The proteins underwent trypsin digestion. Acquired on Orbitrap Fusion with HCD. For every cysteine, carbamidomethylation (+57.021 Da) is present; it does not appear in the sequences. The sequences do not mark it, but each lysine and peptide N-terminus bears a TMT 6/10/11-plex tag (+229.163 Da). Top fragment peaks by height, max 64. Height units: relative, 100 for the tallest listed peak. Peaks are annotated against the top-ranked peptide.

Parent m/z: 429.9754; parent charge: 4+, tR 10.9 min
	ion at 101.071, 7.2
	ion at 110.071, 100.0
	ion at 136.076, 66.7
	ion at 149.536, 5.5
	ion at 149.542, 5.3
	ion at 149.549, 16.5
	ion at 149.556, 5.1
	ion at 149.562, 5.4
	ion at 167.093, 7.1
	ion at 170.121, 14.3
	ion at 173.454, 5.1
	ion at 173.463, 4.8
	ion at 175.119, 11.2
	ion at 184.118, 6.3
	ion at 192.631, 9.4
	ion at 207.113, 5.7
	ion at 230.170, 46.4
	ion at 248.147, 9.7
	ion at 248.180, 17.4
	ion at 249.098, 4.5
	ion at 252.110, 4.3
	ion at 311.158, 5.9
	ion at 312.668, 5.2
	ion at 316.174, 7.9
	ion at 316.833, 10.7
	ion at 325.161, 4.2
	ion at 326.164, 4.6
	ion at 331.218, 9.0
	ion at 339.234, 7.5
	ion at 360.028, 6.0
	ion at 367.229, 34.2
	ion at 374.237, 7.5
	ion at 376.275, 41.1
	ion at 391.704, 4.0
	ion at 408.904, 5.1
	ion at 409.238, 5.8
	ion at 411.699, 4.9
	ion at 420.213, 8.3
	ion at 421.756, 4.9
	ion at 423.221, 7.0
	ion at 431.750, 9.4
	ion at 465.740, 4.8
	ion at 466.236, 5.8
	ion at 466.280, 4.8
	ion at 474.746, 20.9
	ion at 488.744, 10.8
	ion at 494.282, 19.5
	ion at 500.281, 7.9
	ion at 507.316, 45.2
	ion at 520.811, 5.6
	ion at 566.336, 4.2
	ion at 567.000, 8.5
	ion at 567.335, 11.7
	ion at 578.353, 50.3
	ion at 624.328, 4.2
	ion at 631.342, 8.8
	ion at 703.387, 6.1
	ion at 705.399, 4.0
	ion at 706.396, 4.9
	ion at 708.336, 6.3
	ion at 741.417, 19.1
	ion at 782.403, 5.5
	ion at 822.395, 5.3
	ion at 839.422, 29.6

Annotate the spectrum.
376.28 -> y1, 507.32 -> y2, 578.35 -> y3, 741.42 -> y4, 367.23 -> b1, 184.12 -> b1++, 248.15 -> b2++, 624.33 -> b3, 312.67 -> b3++, 782.40 -> b5, 391.70 -> b5++, 839.42 -> b6, 420.21 -> b6++, 488.74 -> b7++, 326.16 -> b7+++, 822.40 -> b6-NH3, 411.70 -> b6-NH3++, 339.23 -> a1, 252.11 -> int(GGH), 101.07 -> imm(Q), 110.07 -> imm(H), 136.08 -> imm(Y), 230.17 -> tag ion

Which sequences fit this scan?
HQETGGHYAMK
Confidence: strong, 90%

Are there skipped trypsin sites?
There are none.

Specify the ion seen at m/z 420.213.
The ion b6++ gives the peak at m/z 420.213; it corresponds to the first 6 residues (HQETGG), charge 2+.

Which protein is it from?
cAMP-dependent protein kinase catalytic subunit gamma (PRKACG, P22612), residues 63 to 73.

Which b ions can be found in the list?
b1, b2, b3, b5, b6 and b7.